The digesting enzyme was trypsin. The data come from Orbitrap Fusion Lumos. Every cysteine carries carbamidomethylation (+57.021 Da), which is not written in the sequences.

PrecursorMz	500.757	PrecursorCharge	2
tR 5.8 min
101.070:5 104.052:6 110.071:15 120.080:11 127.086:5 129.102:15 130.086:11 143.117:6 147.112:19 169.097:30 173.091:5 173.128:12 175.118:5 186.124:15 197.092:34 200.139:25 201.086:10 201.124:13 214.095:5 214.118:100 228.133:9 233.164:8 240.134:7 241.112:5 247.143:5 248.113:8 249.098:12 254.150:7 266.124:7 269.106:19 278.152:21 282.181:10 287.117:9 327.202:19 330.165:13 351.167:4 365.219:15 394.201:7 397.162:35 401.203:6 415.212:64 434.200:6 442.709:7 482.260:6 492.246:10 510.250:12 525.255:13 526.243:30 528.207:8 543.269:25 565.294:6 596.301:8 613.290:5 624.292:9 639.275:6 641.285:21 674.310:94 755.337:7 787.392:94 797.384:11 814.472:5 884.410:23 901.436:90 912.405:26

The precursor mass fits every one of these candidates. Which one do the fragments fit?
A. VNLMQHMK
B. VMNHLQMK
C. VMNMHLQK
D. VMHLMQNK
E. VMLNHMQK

VNLMQHMK, listed as A.

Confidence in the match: 0.99
Ion assignments: immonium Q 101.070, immonium M 104.052, immonium H 110.071, y1-H2O 129.102, y1-NH3 130.086, y1 147.112, a2 186.124, b2-NH3 197.092, int. NL-CO 200.139, b2 214.118, int. NL 228.133, int. HM-CO 241.112, int. QH 266.124, int. HM 269.106, y2 278.152, b3 327.202, y6++ 394.201, int. MQH 397.162, y3 415.212, y7-NH3++ 442.709, parent-NH3++ 492.246, int. LMQH 510.250, y4-H2O 525.255, y4-NH3 526.243, int. MQHM 528.207, y4 543.269, y5 674.310, y6 787.392, y7-NH3 884.410, y7 901.436